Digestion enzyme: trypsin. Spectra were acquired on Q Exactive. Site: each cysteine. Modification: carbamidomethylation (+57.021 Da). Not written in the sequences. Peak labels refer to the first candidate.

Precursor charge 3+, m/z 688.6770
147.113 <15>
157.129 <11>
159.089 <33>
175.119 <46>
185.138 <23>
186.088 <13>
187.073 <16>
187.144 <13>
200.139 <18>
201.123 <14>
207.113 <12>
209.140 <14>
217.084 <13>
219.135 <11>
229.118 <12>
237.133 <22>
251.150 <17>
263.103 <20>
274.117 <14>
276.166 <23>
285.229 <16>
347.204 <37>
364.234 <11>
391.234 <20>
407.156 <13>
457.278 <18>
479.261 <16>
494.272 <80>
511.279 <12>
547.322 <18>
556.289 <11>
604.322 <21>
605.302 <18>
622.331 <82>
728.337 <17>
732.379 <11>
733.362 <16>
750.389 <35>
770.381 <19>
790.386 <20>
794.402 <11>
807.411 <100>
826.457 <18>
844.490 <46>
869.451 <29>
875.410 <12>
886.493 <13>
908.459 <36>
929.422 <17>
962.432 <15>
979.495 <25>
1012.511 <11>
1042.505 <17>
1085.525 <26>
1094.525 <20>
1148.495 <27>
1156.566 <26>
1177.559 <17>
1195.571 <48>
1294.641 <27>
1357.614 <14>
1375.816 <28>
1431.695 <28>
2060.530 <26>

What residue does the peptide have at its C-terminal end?
R (arginine).

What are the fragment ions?
175.119: y1, 276.166: y2, 347.204: y3, 494.272: y4, 622.331: y5, 750.389: y6, 807.411: y7, 908.459: y8, 979.495: y9, 1094.525: y10, 1195.571: y11, 1294.641: y12, 1431.695: y13, 407.156: b4, 770.381: b7, 869.451: b8, 1085.525: b10, 1156.566: b11, 604.322: y5-H2O, 605.302: y5-NH3, 732.379: y6-H2O, 733.362: y6-NH3, 790.386: y7-NH3, 1177.559: y11-H2O, 274.117: b3-H2O, 186.088: internal GQ, 187.073: internal DA, 201.123: internal VT, 209.140: internal HV-CO, 217.084: internal TD, 229.118: internal DI, 237.133: internal HV, 251.150: internal IH, 263.103: internal FD, 364.234: internal IIH, 479.261: internal DIIH

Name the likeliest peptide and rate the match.
GSFDIIHVTDATGQQFATR
Est. probability: 0.99

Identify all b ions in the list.
b4, b7, b8, b10 and b11.

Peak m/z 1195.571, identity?
m/z 1195.571 is identified as y11, representing the last 11 residues (TDATGQQFATR), charge 1+.

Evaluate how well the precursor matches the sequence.
Theory gives m/z 688.6763; the error is then +0.9 ppm.